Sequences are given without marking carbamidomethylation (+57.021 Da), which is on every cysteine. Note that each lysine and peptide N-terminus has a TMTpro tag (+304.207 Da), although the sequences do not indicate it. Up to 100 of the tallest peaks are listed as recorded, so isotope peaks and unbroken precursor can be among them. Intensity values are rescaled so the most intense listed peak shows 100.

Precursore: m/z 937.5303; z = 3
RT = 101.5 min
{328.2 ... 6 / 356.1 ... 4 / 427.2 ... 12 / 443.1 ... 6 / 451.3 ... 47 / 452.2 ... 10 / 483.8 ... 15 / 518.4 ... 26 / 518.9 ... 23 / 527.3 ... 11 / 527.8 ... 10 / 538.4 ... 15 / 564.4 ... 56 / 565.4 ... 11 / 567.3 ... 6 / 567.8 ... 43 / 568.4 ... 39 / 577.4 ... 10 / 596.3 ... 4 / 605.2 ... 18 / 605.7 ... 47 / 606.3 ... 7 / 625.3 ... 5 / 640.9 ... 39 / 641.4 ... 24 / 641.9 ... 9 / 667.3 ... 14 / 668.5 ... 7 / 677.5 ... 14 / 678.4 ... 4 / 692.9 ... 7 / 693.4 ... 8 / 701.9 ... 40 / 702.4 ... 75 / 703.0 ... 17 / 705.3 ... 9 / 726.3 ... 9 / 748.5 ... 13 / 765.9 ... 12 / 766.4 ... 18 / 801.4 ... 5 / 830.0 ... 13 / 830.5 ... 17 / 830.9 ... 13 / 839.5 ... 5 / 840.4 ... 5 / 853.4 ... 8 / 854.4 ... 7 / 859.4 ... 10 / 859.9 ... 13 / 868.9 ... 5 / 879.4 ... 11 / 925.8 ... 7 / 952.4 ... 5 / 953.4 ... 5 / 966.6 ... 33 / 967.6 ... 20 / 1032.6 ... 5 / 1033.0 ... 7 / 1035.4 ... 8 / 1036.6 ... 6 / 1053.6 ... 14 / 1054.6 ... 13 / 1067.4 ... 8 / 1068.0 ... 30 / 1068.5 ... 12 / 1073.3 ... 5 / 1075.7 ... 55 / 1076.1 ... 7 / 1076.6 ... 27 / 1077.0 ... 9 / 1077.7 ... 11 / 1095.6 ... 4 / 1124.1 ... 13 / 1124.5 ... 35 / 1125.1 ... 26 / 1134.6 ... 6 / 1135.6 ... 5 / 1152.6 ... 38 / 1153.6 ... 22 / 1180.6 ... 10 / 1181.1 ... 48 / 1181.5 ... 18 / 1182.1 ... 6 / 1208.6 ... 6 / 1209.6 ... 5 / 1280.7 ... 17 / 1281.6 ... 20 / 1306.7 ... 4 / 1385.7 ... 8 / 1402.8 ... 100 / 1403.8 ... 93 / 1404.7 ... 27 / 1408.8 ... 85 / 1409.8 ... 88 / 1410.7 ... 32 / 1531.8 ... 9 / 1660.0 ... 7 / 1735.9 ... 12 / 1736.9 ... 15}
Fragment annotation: 451.3 [y1 +K]; 564.4 [y2 +L]; 677.5 [y3 +I]; 748.5 [y4 +A]; 1075.7 [y7 +PVM]; 538.4 [y7 2+]; 1402.8 [y10 +PTE]; 701.9 [y10 2+]; 766.4 [y11 2+ +Q]; 801.4 [y12 2+ +A]; 830.0 [y13 2+ +G]; 667.3 [b3 +AQY]; 853.4 [b4 +W]; 427.2 [b4 2+]; 483.8 [b5 2+ +L]; 1053.6 [b6 +S]; 527.3 [b6 2+]; 1152.6 [b7 +V]; 1280.7 [b9 +GA]; 640.9 [b9 2+]; 1408.8 [b10 +Q]; 705.3 [b10 2+]; 1735.9 [b13 +PTE]; 1068.0 [b17 2+]; 1124.5 [b18 2+ +I]; 1181.1 [b19 2+ +L]; 692.9 [y10-H2O 2+]; 1134.6 [b7-H2O]; 966.6 [b15 2+ or b5]; 452.2 [y1 iso1]; 565.4 [y2 iso1]; 668.5 [b3 iso1]; 678.4 [y3 iso1]; 1153.6 [b7 iso1]; 1403.8 [y10 iso1]; 1409.8 [b10 iso1]; 1736.9 [b13 iso1]
Leading candidate: AQYWLSVGAQPTEPVMAILK
Posterior probability: 99%
Mass error: -0.2 ppm | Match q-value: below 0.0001 | From protein: Small ribosomal subunit protein bS16 (rpsP, A0A291QH74) | Position in protein: 56-75 | Organism: Streptomyces formicae | Observed mass: 2809.569 Da

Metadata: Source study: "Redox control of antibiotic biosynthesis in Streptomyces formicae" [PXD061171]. Organism: Streptomyces formicae. Cleavage enzyme: trypsin. The spectra come from Orbitrap Eclipse, and fragmentation was by CID. Fragment masses are of low resolution, good to about 0.5 m/z.